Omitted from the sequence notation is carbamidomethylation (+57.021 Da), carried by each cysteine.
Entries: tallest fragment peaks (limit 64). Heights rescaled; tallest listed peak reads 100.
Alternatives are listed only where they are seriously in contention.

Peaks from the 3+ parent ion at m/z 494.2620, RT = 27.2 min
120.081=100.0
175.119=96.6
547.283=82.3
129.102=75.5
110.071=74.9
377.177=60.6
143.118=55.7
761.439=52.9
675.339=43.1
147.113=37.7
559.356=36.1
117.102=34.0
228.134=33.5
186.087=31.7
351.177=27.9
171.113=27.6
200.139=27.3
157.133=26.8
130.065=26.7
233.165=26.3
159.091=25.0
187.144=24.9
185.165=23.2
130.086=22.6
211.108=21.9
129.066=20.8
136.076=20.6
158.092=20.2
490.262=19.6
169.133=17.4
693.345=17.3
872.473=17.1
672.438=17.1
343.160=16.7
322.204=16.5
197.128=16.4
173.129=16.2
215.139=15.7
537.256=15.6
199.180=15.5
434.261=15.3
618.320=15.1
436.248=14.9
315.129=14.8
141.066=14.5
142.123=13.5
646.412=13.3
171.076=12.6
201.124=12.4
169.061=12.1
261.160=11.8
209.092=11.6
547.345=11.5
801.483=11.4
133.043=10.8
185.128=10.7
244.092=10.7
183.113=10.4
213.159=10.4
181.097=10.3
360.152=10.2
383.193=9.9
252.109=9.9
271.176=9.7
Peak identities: y1 (175.12) | y3 (377.18) | y4 (490.26) | y5 (547.28) | y6 (618.32) | y7 (675.34) | b3 (351.18) | b4 (537.26) | b6 (693.35) | y1-17 (158.09) | y3-17 (360.15) | int(GAG) (186.09) | H immonium (110.07) | W immonium (159.09)
Call: VNHWVGLGAGLSDR, probability 0.99
Modified residues: none; Mass error: +4.0 ppm; Matched intensity: 33%; Backbone bonds with an ion: 9 of 13; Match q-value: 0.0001; From protein: Small ribosomal subunit protein bS16 (rpsP, B6EGB9); Residues: 71-84; Organism: Aliivibrio salmonicida; Neutral mass: 1479.764 Da
Probably mixed in: VQDVLSSLK/2 at m/z 494.79, with y1 (147.11) | b2 (228.13) | b3 (343.16) | y4 (434.26) | y5 (547.35) | y6 (646.41) | y7 (761.44)

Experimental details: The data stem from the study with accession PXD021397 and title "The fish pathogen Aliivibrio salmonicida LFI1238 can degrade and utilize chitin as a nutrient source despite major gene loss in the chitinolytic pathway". The sample derives from Aliivibrio salmonicida LFI1238. Sample details: strain: LFI1238; medium: minimal medium with 1% beta-chitin as sole carbon source; time: mid-exponential phase. Protease for the digest: trypsin. The spectra come from Q Exactive, and fragmentation was by HCD.